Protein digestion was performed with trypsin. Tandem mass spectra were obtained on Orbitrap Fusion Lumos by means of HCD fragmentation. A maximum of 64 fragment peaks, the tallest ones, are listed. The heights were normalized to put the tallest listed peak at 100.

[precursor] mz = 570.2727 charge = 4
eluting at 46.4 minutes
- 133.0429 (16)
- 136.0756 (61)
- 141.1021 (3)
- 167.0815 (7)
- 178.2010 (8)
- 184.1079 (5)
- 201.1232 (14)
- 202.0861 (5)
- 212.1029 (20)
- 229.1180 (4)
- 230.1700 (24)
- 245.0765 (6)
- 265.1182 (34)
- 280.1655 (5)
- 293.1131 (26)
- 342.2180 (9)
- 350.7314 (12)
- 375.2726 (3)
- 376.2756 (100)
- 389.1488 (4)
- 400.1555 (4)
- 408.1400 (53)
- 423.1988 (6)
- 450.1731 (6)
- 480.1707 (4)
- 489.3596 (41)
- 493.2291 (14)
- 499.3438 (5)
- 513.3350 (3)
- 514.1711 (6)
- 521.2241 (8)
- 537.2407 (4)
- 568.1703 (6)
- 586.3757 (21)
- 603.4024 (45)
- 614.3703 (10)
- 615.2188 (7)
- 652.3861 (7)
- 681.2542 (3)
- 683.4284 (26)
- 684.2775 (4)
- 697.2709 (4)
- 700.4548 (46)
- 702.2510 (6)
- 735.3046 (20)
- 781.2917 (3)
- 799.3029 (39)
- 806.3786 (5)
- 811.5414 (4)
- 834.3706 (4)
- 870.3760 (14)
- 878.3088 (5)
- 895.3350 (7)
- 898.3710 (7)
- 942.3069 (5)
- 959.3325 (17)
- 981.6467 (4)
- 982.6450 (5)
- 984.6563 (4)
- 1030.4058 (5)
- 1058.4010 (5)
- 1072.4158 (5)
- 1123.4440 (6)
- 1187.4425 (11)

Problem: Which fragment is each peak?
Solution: 376.2756 y1 | 136.0756 imm(Y) | 408.1400 b3 | 700.4548 y4 | 603.4024 y3 | 489.3596 y2 | 265.1182 a2 | 293.1131 b2 | 683.4284 y4-NH3 | 230.1700 intact tag | 586.3757 y3-NH3 | 212.1029 int PN | 133.0429 imm(C(cam)) | 493.2291 a4 | 201.1232 int DI-CO | 350.7314 y4++ | 342.2180 y4-NH3++ | 521.2241 b4 | 514.1711 int HNM(ox)D | 423.1988 int PSTH | 245.0765 int ED | 184.1079 int PN-CO | 537.2407 int PSTHN | 389.1488 int DIC(cam) | 684.2775 int PSTHNM(ox) | 229.1180 int DI | 681.2542 b5

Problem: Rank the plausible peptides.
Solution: YEDIC(cam)PSTHNM(ox)DVPNIK(tmt)
Certainty: 95%